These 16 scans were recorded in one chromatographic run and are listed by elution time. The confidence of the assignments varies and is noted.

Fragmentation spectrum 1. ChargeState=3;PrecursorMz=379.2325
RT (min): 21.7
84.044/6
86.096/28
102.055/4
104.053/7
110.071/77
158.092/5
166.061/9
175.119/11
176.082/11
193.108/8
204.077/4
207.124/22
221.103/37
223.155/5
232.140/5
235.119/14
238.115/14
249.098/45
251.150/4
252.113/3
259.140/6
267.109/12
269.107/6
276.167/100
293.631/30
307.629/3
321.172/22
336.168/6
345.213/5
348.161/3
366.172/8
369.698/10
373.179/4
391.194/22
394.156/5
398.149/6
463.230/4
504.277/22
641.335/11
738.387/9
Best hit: unknown

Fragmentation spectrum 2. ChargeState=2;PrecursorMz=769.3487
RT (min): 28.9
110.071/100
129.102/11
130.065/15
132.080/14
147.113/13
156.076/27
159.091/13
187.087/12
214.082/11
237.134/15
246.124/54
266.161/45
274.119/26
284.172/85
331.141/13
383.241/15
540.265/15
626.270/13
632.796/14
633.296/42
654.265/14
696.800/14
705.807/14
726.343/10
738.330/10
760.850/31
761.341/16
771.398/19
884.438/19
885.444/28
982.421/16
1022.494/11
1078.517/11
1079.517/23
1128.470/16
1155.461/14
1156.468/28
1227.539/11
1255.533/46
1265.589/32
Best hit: SWGEGHNGSGWVHK (99%)
Monoisotopic mass: 1536.6858 Da
Precursor mass error: -1.9 ppm
Bond coverage: 7 of 13
Fragment annotation: H immonium (110.071); y1-H2O (129.102); y1 (147.113); W immonium (159.091); internal VH (237.134); a2 (246.124); y2-H2O (266.161); b2 (274.119); y2 (284.172); b3 (331.141); y3 (383.241); a6 (626.270); y12^2+ (632.796); b6 (654.265); y8 (884.438); y10 (1078.517); b11 (1155.461)

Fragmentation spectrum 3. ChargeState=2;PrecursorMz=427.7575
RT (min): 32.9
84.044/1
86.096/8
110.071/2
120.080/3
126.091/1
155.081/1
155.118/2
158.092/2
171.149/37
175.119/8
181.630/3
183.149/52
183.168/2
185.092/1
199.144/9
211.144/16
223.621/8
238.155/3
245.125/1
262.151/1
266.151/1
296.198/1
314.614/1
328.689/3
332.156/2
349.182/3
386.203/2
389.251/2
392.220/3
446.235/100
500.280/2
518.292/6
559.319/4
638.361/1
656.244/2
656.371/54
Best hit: VVPIPSSR (99%)
Monoisotopic mass: 853.5022 Da
Precursor mass error: -2.0 ppm
Bond coverage: 6 of 7
Fragment annotation: L/I immonium (86.096); y1-NH3 (158.092); a2 (171.149); y1 (175.119); internal PI-CO (183.149); internal PS (185.092); b2 (199.144); internal PI (211.144); y4^2+ (223.621); y2-NH3 (245.125); y2 (262.151); b3 (296.198); y6^2+ (328.689); y3-NH3 (332.156); y3 (349.182); y4 (446.235); y5 (559.319); y6-H2O (638.361); y6 (656.371)

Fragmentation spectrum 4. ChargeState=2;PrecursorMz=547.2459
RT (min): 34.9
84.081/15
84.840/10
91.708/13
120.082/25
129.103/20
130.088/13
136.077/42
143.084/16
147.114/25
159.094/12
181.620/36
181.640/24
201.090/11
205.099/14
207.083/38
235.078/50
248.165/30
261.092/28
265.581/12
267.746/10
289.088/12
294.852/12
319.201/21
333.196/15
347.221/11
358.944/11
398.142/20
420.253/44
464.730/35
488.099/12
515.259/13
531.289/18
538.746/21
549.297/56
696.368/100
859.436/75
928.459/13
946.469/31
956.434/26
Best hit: M[+15.9949]SYFETATK (99%)
Monoisotopic mass: 1092.4798 Da
Precursor mass error: -2.3 ppm
Bond coverage: 8 of 8
Fragment annotation: K-NH3 immonium (84.081); F immonium (120.082); y1-H2O (129.103); y1-NH3 (130.088); Y immonium (136.077); y1 (147.114); a2 (207.083); b2 (235.078); y2 (248.165); y3 (319.201); b3 (398.142); y4 (420.253); y8-H2O^2+ (464.730); precursor-CH4SO^2+ (515.259); y5-H2O (531.289); precursor-NH3^2+ (538.746); y5 (549.297); y6 (696.368); y7 (859.436); y8-H2O (928.459); y8 (946.469)

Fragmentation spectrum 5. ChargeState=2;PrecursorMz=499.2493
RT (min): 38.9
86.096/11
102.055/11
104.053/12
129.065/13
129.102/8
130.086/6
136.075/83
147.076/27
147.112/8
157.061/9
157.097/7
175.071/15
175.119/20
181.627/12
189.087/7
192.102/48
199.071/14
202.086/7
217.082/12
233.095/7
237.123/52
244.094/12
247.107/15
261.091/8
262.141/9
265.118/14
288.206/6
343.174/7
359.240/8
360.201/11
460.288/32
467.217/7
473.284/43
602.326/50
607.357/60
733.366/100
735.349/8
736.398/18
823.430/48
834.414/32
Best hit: SSSEFTALR (99%)
Monoisotopic mass: 996.4876 Da
Precursor mass error: -3.6 ppm
Bond coverage: 7 of 8
Fragment annotation: L/I immonium (86.096); E immonium (102.055); a2 (147.076); b2-H2O (157.061); b2 (175.071); y1 (175.119); b3-H2O (244.094); y2 (288.206); y3 (359.240); y4 (460.288); y5 (607.357); y6 (736.398); y7 (823.430)
Probable co-eluting peptide: YTMEINAR (2+, m/z 499.24): b2 (265.118); y3 (360.201); y4 (473.284); y5 (602.326); y6 (733.366); y7 (834.414)

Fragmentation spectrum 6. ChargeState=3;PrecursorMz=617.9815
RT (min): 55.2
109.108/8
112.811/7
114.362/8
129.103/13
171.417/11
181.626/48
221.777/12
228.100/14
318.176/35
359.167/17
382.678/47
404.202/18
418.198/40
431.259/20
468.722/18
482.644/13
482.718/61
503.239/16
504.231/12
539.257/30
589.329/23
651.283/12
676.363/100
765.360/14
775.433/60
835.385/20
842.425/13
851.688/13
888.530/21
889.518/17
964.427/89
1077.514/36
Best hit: LHDHFNAEIVSGTIGNK (99%)
Monoisotopic mass: 1850.9275 Da
Precursor mass error: -2.6 ppm
Bond coverage: 9 of 16
Fragment annotation: y1-H2O (129.103); y3 (318.176); b6^2+ (382.678); b7^2+ (418.198); y4 (431.259); b8^2+ (482.718); b4 (503.239); b9^2+ (539.257); y6 (589.329); y7 (676.363); y8 (775.433); b7 (835.385); y9 (888.530); b8 (964.427); b9 (1077.514)

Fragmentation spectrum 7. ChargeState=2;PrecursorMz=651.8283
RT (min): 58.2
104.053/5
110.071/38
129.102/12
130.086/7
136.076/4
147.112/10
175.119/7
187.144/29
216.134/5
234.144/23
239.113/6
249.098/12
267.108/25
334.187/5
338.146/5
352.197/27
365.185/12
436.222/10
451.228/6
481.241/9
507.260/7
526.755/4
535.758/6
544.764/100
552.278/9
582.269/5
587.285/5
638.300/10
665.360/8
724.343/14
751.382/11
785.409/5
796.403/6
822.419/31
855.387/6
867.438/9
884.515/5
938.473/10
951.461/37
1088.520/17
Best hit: TIHEALMAAMSK (99%)
Monoisotopic mass: 1301.6472 Da
Precursor mass error: -3.9 ppm
Bond coverage: 10 of 11
Fragment annotation: M immonium (104.053); H immonium (110.071); y1-H2O (129.102); y1-NH3 (130.086); y1 (147.112); a2 (187.144); y2-H2O (216.134); y2 (234.144); internal HE-CO (239.113); internal HE-H2O (249.098); internal HE (267.108); b3-H2O (334.187); internal HEA (338.146); b3 (352.197); y3 (365.185); y4 (436.222); internal IHEA (451.228); b4 (481.241); y5 (507.260); y10-H2O^2+ (535.758); y10^2+ (544.764); b5 (552.278); y6 (638.300); b6 (665.360); y7 (751.382); b7 (796.403); y8 (822.419); b8 (867.438); b9 (938.473); y9 (951.461); y10 (1088.520)

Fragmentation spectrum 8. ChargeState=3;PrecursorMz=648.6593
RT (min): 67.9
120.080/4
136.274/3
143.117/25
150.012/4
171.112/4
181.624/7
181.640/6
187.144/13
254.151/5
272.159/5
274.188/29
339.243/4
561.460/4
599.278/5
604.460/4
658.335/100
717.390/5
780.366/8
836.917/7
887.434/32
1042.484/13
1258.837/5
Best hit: GITLEDPRTEDLSQDVR (90%)
Monoisotopic mass: 1942.9596 Da
Precursor mass error: -1.8 ppm
Bond coverage: 6 of 16
Fragment annotation: a2 (143.117); b2 (171.112); b3-H2O (254.151); b3 (272.159); y2 (274.188); internal PRTED (599.278); y11^2+ (658.335); y6 (717.390); y13^2+ (780.366); y14^2+ (836.917); y15^2+ (887.434)

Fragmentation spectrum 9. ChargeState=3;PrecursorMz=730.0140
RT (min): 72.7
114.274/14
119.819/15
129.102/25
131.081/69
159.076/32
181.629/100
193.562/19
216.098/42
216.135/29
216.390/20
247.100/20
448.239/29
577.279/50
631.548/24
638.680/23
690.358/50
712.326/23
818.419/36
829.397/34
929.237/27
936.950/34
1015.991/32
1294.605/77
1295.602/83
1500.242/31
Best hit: SAGTSQFSKPTYDQLEAMAR (90%)
Monoisotopic mass: 2187.0266 Da
Precursor mass error: -3.0 ppm
Bond coverage: 7 of 19
Fragment annotation: a2 (131.081); b2 (159.076); b3 (216.098); internal SK (216.135); y4 (448.239); y5 (577.279); y6 (690.358); y7 (818.419); y11 (1294.605); y11 isotope (1295.602)

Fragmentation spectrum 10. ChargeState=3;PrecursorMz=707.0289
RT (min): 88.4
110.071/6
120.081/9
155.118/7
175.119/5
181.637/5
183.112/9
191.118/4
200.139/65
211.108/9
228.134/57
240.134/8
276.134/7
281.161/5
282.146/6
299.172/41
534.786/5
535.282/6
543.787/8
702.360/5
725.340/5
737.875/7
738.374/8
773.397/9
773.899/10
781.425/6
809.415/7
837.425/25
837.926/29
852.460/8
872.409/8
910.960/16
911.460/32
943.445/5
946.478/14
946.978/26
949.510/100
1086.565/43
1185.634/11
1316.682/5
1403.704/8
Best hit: NLAFGAAASMVHPATGYSVVR (99%)
Monoisotopic mass: 2118.0680 Da
Precursor mass error: -1.5 ppm
Bond coverage: 13 of 20
Fragment annotation: H immonium (110.071); F immonium (120.081); y1 (175.119); a2 (200.139); b2-NH3 (211.108); b2 (228.134); internal AFG (276.134); b3-H2O (281.161); b3-NH3 (282.146); b3 (299.172); y10-H2O^2+ (534.786); y10-NH3^2+ (535.282); y10^2+ (543.787); y13^2+ (702.360); y14^2+ (737.875); y14^2+ isotope (738.374); y15^2+ (773.397); y15^2+ isotope (773.899); y7 (781.425); y17^2+ (837.425); y17^2+ isotope (837.926); y8 (852.460); y18^2+ (910.960); y18^2+ isotope (911.460); y19^2+ (946.478); y19^2+ isotope (946.978); y9 (949.510); y10 (1086.565); y11 (1185.634); y12 (1316.682); y13 (1403.704)

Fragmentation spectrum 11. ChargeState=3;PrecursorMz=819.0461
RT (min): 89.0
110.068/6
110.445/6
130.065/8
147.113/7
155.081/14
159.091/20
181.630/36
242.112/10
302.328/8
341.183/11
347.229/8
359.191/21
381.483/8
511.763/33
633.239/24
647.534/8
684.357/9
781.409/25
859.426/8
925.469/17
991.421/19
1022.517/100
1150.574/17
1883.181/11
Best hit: LSGTPGMTMDWQGAPGSPSSYTVK (90%)
Monoisotopic mass: 2454.1195 Da
Precursor mass error: -1.3 ppm
Bond coverage: 9 of 23
Fragment annotation: y1 (147.113); internal PG (155.081); W immonium (159.091); internal PGS (242.112); b4-H2O (341.183); y3 (347.229); b4 (359.191); y10^2+ (511.763); internal PGMTMD (633.239); y6 (684.357); y7 (781.409); y9 (925.469); b10 (991.421); y10 (1022.517); y12 (1150.574)

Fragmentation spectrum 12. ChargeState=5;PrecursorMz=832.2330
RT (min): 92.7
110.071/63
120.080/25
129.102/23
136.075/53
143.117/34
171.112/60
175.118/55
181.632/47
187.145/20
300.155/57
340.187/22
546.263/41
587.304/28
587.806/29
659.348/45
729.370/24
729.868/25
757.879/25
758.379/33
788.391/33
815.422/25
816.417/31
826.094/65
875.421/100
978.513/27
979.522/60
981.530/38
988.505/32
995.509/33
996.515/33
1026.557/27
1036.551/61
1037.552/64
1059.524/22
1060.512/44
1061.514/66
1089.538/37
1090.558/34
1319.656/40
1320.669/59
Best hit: VAEYPLELPSHPAEKPLESKPGSNLPSSITLSEIQQDR (60%)
Fragment annotation: H immonium (110.071); Y immonium (136.075); a2 (143.117); b2 (171.112); y1 (175.118); b3 (300.155); internal PLE (340.187); y4 (546.263); y5 (659.348); b14-H2O^2+ (758.379); y6 (788.391); y7 (875.421); y8 (988.505)

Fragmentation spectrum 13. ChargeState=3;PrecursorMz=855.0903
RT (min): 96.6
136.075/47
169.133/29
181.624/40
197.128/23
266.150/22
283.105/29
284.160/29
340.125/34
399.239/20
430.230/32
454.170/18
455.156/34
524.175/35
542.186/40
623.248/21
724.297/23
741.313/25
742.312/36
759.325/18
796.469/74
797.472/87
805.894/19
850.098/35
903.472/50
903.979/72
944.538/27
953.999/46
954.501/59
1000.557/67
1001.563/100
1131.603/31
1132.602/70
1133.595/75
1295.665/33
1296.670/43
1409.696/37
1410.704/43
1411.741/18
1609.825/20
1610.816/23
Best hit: QGGGGDSVTPVSLNYMGFPLRPGEK (60%)
Fragment annotation: Y immonium (136.075); internal PVS-H2O (266.150); b4-NH3 (283.105); internal PVS (284.160); b5-NH3 (340.125); y4 (430.230); b6-H2O (454.170); b6-NH3 (455.156); b7-NH3 (542.186); b9-H2O (741.313); b9 (759.325); y7 (796.469); y9 (1000.557); y10 (1131.603)

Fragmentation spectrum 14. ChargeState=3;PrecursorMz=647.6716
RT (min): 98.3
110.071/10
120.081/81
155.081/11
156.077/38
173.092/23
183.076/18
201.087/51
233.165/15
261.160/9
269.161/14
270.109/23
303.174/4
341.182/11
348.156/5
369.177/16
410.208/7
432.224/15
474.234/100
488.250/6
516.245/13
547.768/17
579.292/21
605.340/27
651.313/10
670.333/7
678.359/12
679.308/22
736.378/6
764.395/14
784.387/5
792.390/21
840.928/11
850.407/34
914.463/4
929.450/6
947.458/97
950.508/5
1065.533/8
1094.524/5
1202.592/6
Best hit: LFILDHHDTLMPYLGR (99%)
Monoisotopic mass: 1939.9978 Da
Precursor mass error: -2.5 ppm
Bond coverage: 9 of 15
Fragment annotation: H immonium (110.071); F immonium (120.081); a2 (233.165); b2 (261.160); y5^2+ (303.174); y5 (605.340); y11^2+ (670.333); y6 (736.378); y13^2+ (784.387); y14^2+ (840.928); y15^2+ (914.463); y8 (950.508); y9 (1065.533); y10 (1202.592)

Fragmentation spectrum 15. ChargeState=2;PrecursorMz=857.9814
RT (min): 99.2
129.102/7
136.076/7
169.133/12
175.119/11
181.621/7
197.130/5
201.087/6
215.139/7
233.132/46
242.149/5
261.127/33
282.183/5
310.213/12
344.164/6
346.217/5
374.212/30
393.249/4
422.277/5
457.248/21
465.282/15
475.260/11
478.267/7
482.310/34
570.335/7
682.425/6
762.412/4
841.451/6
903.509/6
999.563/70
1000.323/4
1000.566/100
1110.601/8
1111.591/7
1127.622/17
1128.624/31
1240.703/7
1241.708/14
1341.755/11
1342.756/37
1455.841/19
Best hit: M[+15.9949]IITLQPGYSIPPLR (99%)
Monoisotopic mass: 1713.9488 Da
Precursor mass error: -0.3 ppm
Bond coverage: 8 of 14
Fragment annotation: Y immonium (136.076); y1 (175.119); b2-CH4SO (197.130); internal IT (215.139); a2 (233.132); internal LQ (242.149); b2 (261.127); b3-CH4SO (310.213); a3 (346.217); b3 (374.212); b4-H2O (457.248); y4-NH3 (465.282); b4 (475.260); y4 (482.310); b5-H2O (570.335); y6 (682.425); y9 (999.563); y10-NH3 (1110.601); y10 (1127.622); y11 (1240.703); y12 (1341.755)

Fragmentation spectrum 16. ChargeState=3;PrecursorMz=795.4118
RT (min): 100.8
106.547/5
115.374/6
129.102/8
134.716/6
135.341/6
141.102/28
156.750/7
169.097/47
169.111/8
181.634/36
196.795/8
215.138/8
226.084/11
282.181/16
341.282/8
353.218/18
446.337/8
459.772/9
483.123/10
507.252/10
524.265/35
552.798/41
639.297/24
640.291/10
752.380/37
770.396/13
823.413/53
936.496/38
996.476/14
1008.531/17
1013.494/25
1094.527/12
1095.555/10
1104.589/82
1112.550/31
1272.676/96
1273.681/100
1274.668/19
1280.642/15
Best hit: ELDKGNIENVPAPAIAIDYWR (90%)
Monoisotopic mass: 2383.2172 Da
Precursor mass error: -1.5 ppm
Bond coverage: 9 of 20
Fragment annotation: internal PA-CO (141.102); internal PA (169.097); a2 (215.138); internal PAI (282.181); internal APAI (353.218); b9^2+ (507.252); y3 (524.265); y9^2+ (552.798); y4 (639.297); b6-NH3 (640.291); y5 (752.380); b7 (770.396); y6 (823.413); y7 (936.496); b9-NH3 (996.476); b9 (1013.494); y9 (1104.589); b10 (1112.550); y11 (1272.676); y11 isotope (1273.681); b12 (1280.642)

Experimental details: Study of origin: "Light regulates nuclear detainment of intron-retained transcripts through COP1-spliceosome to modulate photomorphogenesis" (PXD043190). Sample from Arabidopsis thaliana. The sample: genotype: DCS3 overexpression (HA tag); treatment: immunoprecipitation bait DCS3 (HA tag). The digesting enzyme was trypsin. Instrument and fragmentation method: Orbitrap Fusion, HCD.